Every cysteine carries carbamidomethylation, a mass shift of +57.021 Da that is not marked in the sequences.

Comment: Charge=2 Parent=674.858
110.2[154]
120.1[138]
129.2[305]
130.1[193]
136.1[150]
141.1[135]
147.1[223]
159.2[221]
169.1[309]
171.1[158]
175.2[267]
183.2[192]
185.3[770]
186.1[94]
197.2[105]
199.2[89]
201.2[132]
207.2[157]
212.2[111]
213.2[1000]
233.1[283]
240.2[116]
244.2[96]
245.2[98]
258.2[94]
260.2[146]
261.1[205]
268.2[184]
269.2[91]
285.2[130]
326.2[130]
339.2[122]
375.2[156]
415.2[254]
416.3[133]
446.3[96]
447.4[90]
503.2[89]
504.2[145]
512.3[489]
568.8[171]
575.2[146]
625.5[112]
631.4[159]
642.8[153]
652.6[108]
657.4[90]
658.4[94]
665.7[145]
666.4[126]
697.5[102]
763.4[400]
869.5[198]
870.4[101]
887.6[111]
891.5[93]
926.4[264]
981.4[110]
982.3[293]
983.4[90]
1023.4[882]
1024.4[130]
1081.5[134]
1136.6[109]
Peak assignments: 147.1 y1, 261.1 y2, 375.2 y4, 504.2 y5, 575.2 y6, 763.4 y8, 926.4 y9, 1023.4 y10, 512.3 y10^2, 1136.6 y11, 568.8 y11^2, 625.5 y12^2, 213.2 b2, 326.2 b3, 129.2 y1-H2O, 185.3 a2, 665.7 precursor-H2O^2, 136.1 immonium Y, 1024.4 y10 13C
Shortlist:
  VILPYSTAEGGNK 99%
Formula: C60H97N15O20
Theoretical neutral mass: 1347.7034 Da
Intensity explained: 48%
Precursor neutral mass: 1347.701 Da
Order not fixed by the main ion series: S6-T7

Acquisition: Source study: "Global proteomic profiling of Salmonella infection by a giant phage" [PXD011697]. The material is from Salmonella phage SPN3US. Proteins were digested with trypsin. Instrument of acquisition: Orbitrap Fusion Lumos. Expect fragment mass errors of up to 0.5 m/z.